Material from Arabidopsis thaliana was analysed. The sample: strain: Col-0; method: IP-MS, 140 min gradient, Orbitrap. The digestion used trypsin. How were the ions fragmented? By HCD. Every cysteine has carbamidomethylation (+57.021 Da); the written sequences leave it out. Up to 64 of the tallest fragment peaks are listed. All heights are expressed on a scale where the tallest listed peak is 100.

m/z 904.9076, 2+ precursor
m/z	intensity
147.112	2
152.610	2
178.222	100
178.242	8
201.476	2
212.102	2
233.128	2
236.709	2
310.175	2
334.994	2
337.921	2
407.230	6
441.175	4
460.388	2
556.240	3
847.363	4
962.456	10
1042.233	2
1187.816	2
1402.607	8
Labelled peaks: y1 147.112, y2 310.175, y3 407.230, y9 962.456, b7 847.363, b13 1402.607, b10-H2O^2 556.240, int(DPNN) 441.175
Ranking:
- KYDPNNDPNATGDPYK (0.90)
Chemical formula: C78H113N21O29
Precursor error: -0.4 ppm
Bond coverage: 4 of 15
Stretches of unproven order: K1-D7, P8-D13